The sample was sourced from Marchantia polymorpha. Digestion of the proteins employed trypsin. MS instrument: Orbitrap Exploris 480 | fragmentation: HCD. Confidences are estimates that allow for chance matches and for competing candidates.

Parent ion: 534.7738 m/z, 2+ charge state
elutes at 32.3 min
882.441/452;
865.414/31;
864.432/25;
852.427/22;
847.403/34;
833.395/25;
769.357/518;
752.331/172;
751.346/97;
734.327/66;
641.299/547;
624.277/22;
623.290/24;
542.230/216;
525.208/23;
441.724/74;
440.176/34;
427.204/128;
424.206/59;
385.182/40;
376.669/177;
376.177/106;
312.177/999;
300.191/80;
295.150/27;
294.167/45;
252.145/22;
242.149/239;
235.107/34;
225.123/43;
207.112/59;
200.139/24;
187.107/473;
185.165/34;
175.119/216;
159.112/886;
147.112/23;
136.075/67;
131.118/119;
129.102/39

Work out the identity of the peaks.
ion	m/z
y2	312.177
a2	159.112
y5	641.299
y6	769.357
b2	187.107
y7	882.441
internal IQ	242.149
y1	175.119
y4	542.230
y6-NH3(2+)	376.669
y6-NH3	752.331
y3	427.204
y6-H2O(2+)	376.177
y6-H2O	751.346
b3	300.191
y7(2+)	441.724
y2-H2O	294.167
y6(2+)	385.182
y7-NH3	865.414
y2-NH3	295.150
y7-H2O	864.432
y5-H2O	623.290
y4-NH3	525.208
y5-NH3	624.277

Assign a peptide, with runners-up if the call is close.
SVIQVDDHR, probability 0.99

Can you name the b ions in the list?
b2 and b3.

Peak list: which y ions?
y1, y2, y3, y4, y5, y6 and y7.

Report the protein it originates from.
Mitochondrial carnitine/acylcarnitine carrier-like protein (Mp_7g16920, A0AAF6C0K1), residues 256 to 264; it is shared, with other genes numbering 1.